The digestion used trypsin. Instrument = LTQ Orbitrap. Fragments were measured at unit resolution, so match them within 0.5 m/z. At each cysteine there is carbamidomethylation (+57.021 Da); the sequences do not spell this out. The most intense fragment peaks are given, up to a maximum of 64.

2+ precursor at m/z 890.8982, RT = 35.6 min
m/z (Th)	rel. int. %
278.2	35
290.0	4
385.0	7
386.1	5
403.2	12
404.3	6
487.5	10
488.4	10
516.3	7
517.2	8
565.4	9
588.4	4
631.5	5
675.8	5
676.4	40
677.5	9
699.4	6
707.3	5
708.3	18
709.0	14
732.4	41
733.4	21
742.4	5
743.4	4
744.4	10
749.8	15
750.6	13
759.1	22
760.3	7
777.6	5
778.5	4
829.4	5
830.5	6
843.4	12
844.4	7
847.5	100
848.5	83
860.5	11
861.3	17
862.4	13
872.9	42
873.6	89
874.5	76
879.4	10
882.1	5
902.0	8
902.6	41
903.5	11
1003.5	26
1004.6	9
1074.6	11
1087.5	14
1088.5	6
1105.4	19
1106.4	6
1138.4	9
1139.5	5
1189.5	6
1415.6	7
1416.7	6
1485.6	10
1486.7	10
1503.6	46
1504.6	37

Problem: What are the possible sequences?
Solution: {"YTTPEDATPEPGEDPR(+6)": "99%"}

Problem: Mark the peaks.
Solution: 278.2 = y_2, 676.4 = y_6, 677.5 = y_6 isotope, 699.4 = y_13-H2O 2+, 707.3 = b_6, 708.3 = y_13 2+, 749.8 = y_14-H2O 2+, 759.1 = y_14 2+, 861.3 = b_8-H2O, 879.4 = b_8, 882.1 = precursor-H2O 2+, 902.6 = y_8, 903.5 = y_8 isotope, 1003.5 = y_9, 1004.6 = y_9 isotope, 1074.6 = y_10, 1087.5 = b_10-H2O, 1088.5 = b_10-H2O isotope, 1105.4 = b_10, 1106.4 = b_10 isotope, 1189.5 = y_11, 1415.6 = y_13, 1416.7 = y_13 isotope, 1485.6 = b_14-H2O, 1486.7 = b_14-H2O isotope, 1503.6 = b_14, 1504.6 = b_14 isotope